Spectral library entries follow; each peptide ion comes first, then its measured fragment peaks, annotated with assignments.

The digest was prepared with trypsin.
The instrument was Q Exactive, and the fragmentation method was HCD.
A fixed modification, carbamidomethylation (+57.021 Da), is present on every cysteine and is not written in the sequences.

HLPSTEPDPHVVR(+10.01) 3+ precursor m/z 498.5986
101.071 (rel. 19),
102.056 (rel. 29) E immonium,
110.072 (rel. 75) H immonium,
120.081 (rel. 36),
129.066 (rel. 5),
129.103 (rel. 25),
136.076 (rel. 66),
137.105 (rel. 7),
137.117 (rel. 40),
138.066 (rel. 10),
143.118 (rel. 19),
145.061 (rel. 13),
155.128 (rel. 16),
157.098 (rel. 15),
159.078 (rel. 5),
166.062 (rel. 9),
167.082 (rel. 12),
171.077 (rel. 6),
175.119 (rel. 6),
178.134 (rel. 25),
183.113 (rel. 14),
185.092 (rel. 24),
185.128 (rel. 41) y1,
187.072 (rel. 6),
187.145 (rel. 43),
197.130 (rel. 9),
201.124 (rel. 28),
213.087 (rel. 17),
215.139 (rel. 17),
216.098 (rel. 15),
216.116 (rel. 5),
223.156 (rel. 100) a2,
229.119 (rel. 38),
235.120 (rel. 22),
251.151 (rel. 75) b2,
260.666 (rel. 30) y4++,
264.157 (rel. 10),
268.130 (rel. 15) internal PST-H2O,
282.181 (rel. 35),
286.140 (rel. 11) internal PST,
309.192 (rel. 45) y5++,
311.156 (rel. 14),
313.199 (rel. 6),
361.842 (rel. 19),
383.267 (rel. 24) y3,
387.188 (rel. 5),
415.182 (rel. 17) internal PSTE,
415.227 (rel. 6) y7++,
482.258 (rel. 16),
520.322 (rel. 16) y4,
611.298 (rel. 6),
617.377 (rel. 76) y5,
622.818 (rel. 6),
627.264 (rel. 5) internal PSTEPD,
668.326 (rel. 40),
669.318 (rel. 10),
681.317 (rel. 17),
718.385 (rel. 12),
752.406 (rel. 8),
767.394 (rel. 27),
780.377 (rel. 5),
782.410 (rel. 14),
829.453 (rel. 23) y7,
882.423 (rel. 21)
Assignment confidence: 99%

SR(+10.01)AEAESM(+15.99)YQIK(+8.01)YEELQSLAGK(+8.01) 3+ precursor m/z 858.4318
101.072 (rel. 18) Q immonium,
102.056 (rel. 8) E immonium,
136.076 (rel. 54) Y immonium,
137.105 (rel. 10),
137.117 (rel. 100) y1-H2O,
137.127 (rel. 3),
155.127 (rel. 22) y1,
173.129 (rel. 5) internal SL-CO,
185.128 (rel. 9) internal LA,
194.139 (rel. 14) y2-H2O,
197.129 (rel. 4),
198.089 (rel. 4),
201.125 (rel. 4) internal SL,
212.149 (rel. 59) y2,
242.151 (rel. 3) y5++,
250.202 (rel. 12) internal IK(+8.01),
283.186 (rel. 43) y3,
292.131 (rel. 13) internal YQ,
293.114 (rel. 7) internal YE,
396.271 (rel. 13) y4,
422.157 (rel. 5) internal YEE,
435.689 (rel. 12) b8-H2O++,
454.231 (rel. 11) b4,
483.302 (rel. 18) y5,
534.740 (rel. 5),
558.260 (rel. 8),
568.315 (rel. 4),
590.254 (rel. 9) b10++,
611.363 (rel. 4) y6,
641.361 (rel. 15) y11++,
654.310 (rel. 19) b6,
724.448 (rel. 9) y7,
741.342 (rel. 10) b7,
796.382 (rel. 9) b13++,
806.364 (rel. 4),
824.378 (rel. 4) b8-CH4SO,
831.421 (rel. 4),
836.766 (rel. 8),
837.098 (rel. 46) precursor-CH4SO+++,
852.759 (rel. 9) precursor-NH3+++,
853.474 (rel. 11),
860.903 (rel. 4) b14++,
888.370 (rel. 21) b8,
893.921 (rel. 4),
925.424 (rel. 8) b15++,
925.924 (rel. 14) b15++ iso1,
981.454 (rel. 4),
982.536 (rel. 19) y9,
1037.466 (rel. 3),
1051.438 (rel. 9) b9,
1081.008 (rel. 4) b18-NH3++,
1081.528 (rel. 4),
1114.523 (rel. 4),
1115.506 (rel. 15) b10-CH4SO,
1145.601 (rel. 36) y10,
1146.589 (rel. 18),
1179.503 (rel. 20) b10,
1200.594 (rel. 5),
1228.586 (rel. 11) b11-CH4SO,
1264.586 (rel. 9) a11,
1281.707 (rel. 20) y11,
1292.590 (rel. 24) b11,
1293.576 (rel. 13),
1394.781 (rel. 4) y12
Assignment confidence: 99%

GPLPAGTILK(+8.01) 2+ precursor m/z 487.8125
101.072 (rel. 4),
102.056 (rel. 16),
110.072 (rel. 8),
120.081 (rel. 30),
127.087 (rel. 53) a2,
129.103 (rel. 14),
130.087 (rel. 7),
136.076 (rel. 38),
137.105 (rel. 6),
137.117 (rel. 15) y1-H2O,
141.103 (rel. 3),
143.118 (rel. 7),
147.113 (rel. 7),
155.082 (rel. 100) b2,
155.128 (rel. 11) y1,
159.092 (rel. 3),
169.097 (rel. 6),
171.113 (rel. 3),
171.949 (rel. 4),
173.093 (rel. 3),
173.129 (rel. 3),
175.120 (rel. 9),
178.054 (rel. 3),
183.149 (rel. 8),
185.128 (rel. 9),
185.165 (rel. 3),
186.124 (rel. 3),
187.145 (rel. 7),
197.129 (rel. 3),
199.180 (rel. 3),
201.124 (rel. 8),
211.945 (rel. 3),
215.140 (rel. 11),
226.118 (rel. 8) internal PAG,
237.943 (rel. 5),
240.171 (rel. 4) a3,
243.134 (rel. 8),
243.916 (rel. 3),
244.130 (rel. 6),
268.166 (rel. 10) b3,
268.211 (rel. 3) y2,
297.963 (rel. 94),
301.187 (rel. 16),
309.156 (rel. 7),
327.168 (rel. 6) internal PAGT,
354.229 (rel. 7) y7++,
368.887 (rel. 3),
412.257 (rel. 4),
422.238 (rel. 9),
428.854 (rel. 23),
440.251 (rel. 4) internal PAGTI,
444.003 (rel. 3),
446.867 (rel. 11),
451.819 (rel. 7),
520.276 (rel. 3),
539.363 (rel. 4) y5,
553.333 (rel. 3) internal PAGTIL,
585.347 (rel. 3),
610.400 (rel. 7) y6,
656.380 (rel. 7),
707.338 (rel. 3),
707.455 (rel. 49) y7,
731.403 (rel. 7),
820.535 (rel. 3) y8
Assignment confidence: 99%

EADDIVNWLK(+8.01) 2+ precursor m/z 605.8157
102.055 (rel. 49) a1,
110.072 (rel. 16),
120.081 (rel. 47),
129.102 (rel. 16),
130.065 (rel. 11),
136.076 (rel. 72),
137.104 (rel. 35),
137.117 (rel. 20) y1-H2O,
143.119 (rel. 12),
155.082 (rel. 58),
155.128 (rel. 45) y1,
159.077 (rel. 10) internal AD-CO,
159.092 (rel. 38) W immonium,
173.092 (rel. 88) a2,
183.076 (rel. 52) b2-H2O,
185.128 (rel. 38),
185.165 (rel. 14),
187.073 (rel. 11) internal AD,
197.129 (rel. 17),
199.181 (rel. 34),
201.087 (rel. 17) b2,
201.124 (rel. 36) internal DI-CO,
214.118 (rel. 18) internal VN,
216.097 (rel. 19),
229.118 (rel. 15) internal DI,
231.062 (rel. 19) internal DD,
268.212 (rel. 38) y2,
273.135 (rel. 10),
285.154 (rel. 13),
298.104 (rel. 12) b3-H2O,
298.211 (rel. 15),
367.126 (rel. 18),
400.198 (rel. 19) internal VNW,
413.131 (rel. 69) b4-H2O,
427.257 (rel. 12),
454.289 (rel. 40) y3,
498.218 (rel. 20),
551.309 (rel. 11) y4-NH3,
568.331 (rel. 53) y4,
667.403 (rel. 100) y5,
724.426 (rel. 18),
780.489 (rel. 18) y6,
880.492 (rel. 13),
895.500 (rel. 12) y7,
896.513 (rel. 12),
903.476 (rel. 12),
1010.525 (rel. 17) y8,
1122.975 (rel. 12)
Assignment confidence: 99%

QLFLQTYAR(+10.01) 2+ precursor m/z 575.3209
100.076 (rel. 3),
101.072 (rel. 13) a1,
102.056 (rel. 6),
110.072 (rel. 11),
114.092 (rel. 6),
120.081 (rel. 60) F immonium,
120.095 (rel. 4),
127.087 (rel. 6),
129.066 (rel. 3),
129.103 (rel. 11),
136.076 (rel. 26) Y immonium,
137.104 (rel. 6),
137.117 (rel. 21),
141.066 (rel. 3),
147.113 (rel. 3),
155.082 (rel. 5),
155.127 (rel. 10),
159.092 (rel. 5),
159.113 (rel. 100),
169.134 (rel. 6),
171.113 (rel. 7),
171.150 (rel. 19),
173.129 (rel. 5),
183.113 (rel. 3),
185.128 (rel. 46) y1,
185.165 (rel. 6),
187.108 (rel. 25),
196.145 (rel. 23),
197.129 (rel. 17),
199.144 (rel. 13),
201.124 (rel. 10),
214.155 (rel. 21) a2,
215.140 (rel. 6),
224.139 (rel. 11) b2-H2O,
225.124 (rel. 5) b2-NH3,
229.119 (rel. 6),
233.166 (rel. 6),
235.108 (rel. 13),
242.150 (rel. 8) b2,
243.134 (rel. 3),
256.166 (rel. 5) y2,
261.159 (rel. 3),
263.102 (rel. 3),
302.136 (rel. 13),
328.189 (rel. 7),
372.190 (rel. 5) b3-NH3,
385.241 (rel. 3),
389.218 (rel. 6) b3,
398.205 (rel. 3),
452.265 (rel. 3),
498.325 (rel. 3),
520.275 (rel. 16) y4,
560.924 (rel. 5),
566.317 (rel. 14) precursor-H2O++,
585.361 (rel. 16),
631.311 (rel. 4) y5-NH3,
637.331 (rel. 9),
648.335 (rel. 20) y5,
700.388 (rel. 15),
761.422 (rel. 14) y6,
847.454 (rel. 12),
908.487 (rel. 29) y7,
962.484 (rel. 37),
964.480 (rel. 5)
Assignment confidence: 99%

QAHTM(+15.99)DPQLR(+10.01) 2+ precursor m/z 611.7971
101.071 (rel. 4) a1,
110.072 (rel. 59) H immonium,
129.103 (rel. 3),
136.076 (rel. 3),
137.117 (rel. 12),
138.066 (rel. 3),
141.103 (rel. 4),
154.099 (rel. 3),
155.082 (rel. 6),
160.042 (rel. 5),
182.093 (rel. 14) b2-H2O,
185.128 (rel. 19) y1,
185.165 (rel. 10),
186.124 (rel. 39),
195.089 (rel. 4),
200.103 (rel. 4) b2,
209.104 (rel. 6) internal AH,
210.026 (rel. 4),
214.119 (rel. 32),
226.119 (rel. 4) internal PQ,
239.095 (rel. 4),
239.116 (rel. 4) internal HT,
283.187 (rel. 3),
285.156 (rel. 7),
299.064 (rel. 6),
319.152 (rel. 4) b3-H2O,
320.136 (rel. 13) b3-NH3,
337.162 (rel. 7) b3,
352.196 (rel. 5),
355.070 (rel. 10),
356.071 (rel. 14),
357.067 (rel. 11),
405.211 (rel. 13),
471.246 (rel. 6),
501.181 (rel. 5),
503.243 (rel. 6) y8-H2O++,
512.752 (rel. 6),
522.325 (rel. 4),
523.323 (rel. 100) y4,
538.763 (rel. 3) y9-H2O++,
562.284 (rel. 11),
570.793 (rel. 5),
571.287 (rel. 6),
571.790 (rel. 10),
579.787 (rel. 5),
602.788 (rel. 14) precursor-H2O++,
603.288 (rel. 29) precursor-NH3++,
619.239 (rel. 5),
683.243 (rel. 4) b6-NH3,
712.361 (rel. 10),
721.384 (rel. 5) y6-CH4SO,
785.388 (rel. 6) y6,
809.416 (rel. 34),
822.432 (rel. 15) y7-CH4SO,
886.430 (rel. 5) y7,
1008.532 (rel. 4)
Assignment confidence: 98%